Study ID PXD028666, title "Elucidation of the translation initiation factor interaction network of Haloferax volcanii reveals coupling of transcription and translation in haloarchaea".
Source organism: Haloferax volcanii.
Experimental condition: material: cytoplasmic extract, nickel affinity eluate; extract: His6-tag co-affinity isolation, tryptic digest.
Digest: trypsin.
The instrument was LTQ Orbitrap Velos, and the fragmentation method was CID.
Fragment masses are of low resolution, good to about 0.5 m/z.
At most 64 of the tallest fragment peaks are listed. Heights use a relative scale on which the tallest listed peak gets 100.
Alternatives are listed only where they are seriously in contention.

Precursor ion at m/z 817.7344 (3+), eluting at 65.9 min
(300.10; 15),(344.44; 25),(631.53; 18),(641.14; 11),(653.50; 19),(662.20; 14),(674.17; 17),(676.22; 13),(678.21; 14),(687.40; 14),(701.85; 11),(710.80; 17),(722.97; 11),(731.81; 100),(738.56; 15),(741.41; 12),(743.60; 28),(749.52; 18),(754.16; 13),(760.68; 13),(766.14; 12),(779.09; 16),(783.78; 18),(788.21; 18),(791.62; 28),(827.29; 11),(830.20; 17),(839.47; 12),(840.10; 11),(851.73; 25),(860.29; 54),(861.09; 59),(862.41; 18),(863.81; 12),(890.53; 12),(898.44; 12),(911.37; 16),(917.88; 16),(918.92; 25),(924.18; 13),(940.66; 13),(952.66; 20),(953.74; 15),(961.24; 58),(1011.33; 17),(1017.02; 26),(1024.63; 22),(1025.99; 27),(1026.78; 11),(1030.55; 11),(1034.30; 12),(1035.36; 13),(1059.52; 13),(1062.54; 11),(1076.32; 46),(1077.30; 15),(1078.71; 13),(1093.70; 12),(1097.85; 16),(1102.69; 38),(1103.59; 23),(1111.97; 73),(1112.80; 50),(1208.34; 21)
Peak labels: 687.40 [y6] | 344.44 [y6^2+] | 731.81 [y13^2+] | 860.29 [y16^2+] | 961.24 [y18^2+] | 1076.32 [y20^2+] | 1111.97 [y21^2+] | 1102.69 [y21-H2O^2+] | 631.53 [y11^2+ or b13^2+]
Putative peptide: TQATESDAADAEAFRAELRATAR (99%)
Mods: none; Elemental formula: C100H163N33O39; Explained intensity: 31%; Bond coverage: 6 of 22; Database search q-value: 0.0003; Taxon: Haloferax volcanii; Observed mass: 2450.181 Da; Order not fixed by the main ion series: T1-Q2, T4-E5, S6-D7, A8-D10, A11-E17, L18-R23